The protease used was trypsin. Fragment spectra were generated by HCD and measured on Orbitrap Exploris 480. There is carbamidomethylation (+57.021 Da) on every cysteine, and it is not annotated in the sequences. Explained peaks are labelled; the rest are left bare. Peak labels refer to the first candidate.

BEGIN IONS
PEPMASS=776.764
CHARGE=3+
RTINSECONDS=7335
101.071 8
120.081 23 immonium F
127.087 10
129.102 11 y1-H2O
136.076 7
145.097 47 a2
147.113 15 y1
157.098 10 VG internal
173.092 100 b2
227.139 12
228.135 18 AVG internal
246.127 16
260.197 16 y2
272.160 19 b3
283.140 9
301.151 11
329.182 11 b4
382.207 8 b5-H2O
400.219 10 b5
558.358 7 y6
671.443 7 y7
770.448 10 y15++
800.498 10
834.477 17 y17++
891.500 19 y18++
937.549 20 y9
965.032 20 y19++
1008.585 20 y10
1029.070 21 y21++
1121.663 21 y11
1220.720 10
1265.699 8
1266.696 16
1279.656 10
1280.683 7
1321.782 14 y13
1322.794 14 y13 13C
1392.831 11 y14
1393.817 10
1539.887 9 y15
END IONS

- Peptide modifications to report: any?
  Nope.

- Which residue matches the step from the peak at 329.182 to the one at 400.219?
  Spacing 71.037 -> alanine (A), residue mass 71.037.

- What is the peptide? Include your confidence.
  TAVGAFNGAFATVLAHELGAAVIK (prob. 99%)

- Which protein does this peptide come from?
  Beta-ketothiolase (phaA, Q1MAD4, Rhizobium johnstonii), residues 14 to 37; the same sequence is also encoded elsewhere (other genes: 7).